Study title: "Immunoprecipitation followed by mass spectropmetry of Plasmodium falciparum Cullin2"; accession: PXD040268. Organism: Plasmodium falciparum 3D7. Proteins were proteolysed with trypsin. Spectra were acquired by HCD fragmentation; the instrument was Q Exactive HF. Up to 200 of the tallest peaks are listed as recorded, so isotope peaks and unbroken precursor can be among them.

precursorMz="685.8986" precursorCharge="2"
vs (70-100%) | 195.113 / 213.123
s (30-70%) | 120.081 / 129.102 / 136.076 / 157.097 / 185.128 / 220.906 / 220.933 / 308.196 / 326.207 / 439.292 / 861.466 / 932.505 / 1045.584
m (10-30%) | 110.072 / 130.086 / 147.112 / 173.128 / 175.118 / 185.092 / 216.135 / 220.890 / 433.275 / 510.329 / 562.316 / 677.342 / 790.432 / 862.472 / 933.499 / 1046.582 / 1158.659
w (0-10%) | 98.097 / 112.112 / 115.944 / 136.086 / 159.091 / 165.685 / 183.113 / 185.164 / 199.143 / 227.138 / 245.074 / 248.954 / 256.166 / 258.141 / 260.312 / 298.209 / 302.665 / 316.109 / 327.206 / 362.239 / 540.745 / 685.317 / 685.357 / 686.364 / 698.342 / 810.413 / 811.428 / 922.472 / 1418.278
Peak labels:
y1: 147.112
y3: 362.239
y4: 433.275
y5: 562.316
y6: 677.342
y7: 790.432
y8: 861.466
y9: 932.505
y10: 1045.584
y11: 1158.659
b2: 213.123
b3: 326.207
b4: 439.292
b5: 510.329
y1-H2O: 129.102
y1-NH3: 130.086
b2-H2O: 195.113
b3-H2O: 308.196
a1: 98.097
a2: 185.128
a3: 298.209
SK internal: 216.135
DE internal: 245.074
LAA internal: 256.166
y8 isotope: 862.472
y10 isotope: 1046.582
Putative peptide: [Delta:H(2)C(2)]-VSILAAIDEASKK (90%)
Modified residues: an acetaldehyde adduct on the N-terminus
Precursor mass error: +0.7 ppm
Matched intensity: 60%
Backbone bonds with an ion: 10 of 12
Protein: Apolipoprotein A-I (APOA1, P15497)
Position in protein: 249-261
Taxon: Bos taurus
Precursor neutral mass: 1369.783 Da
Order not shown by the fragments: V1-S2, S11-K12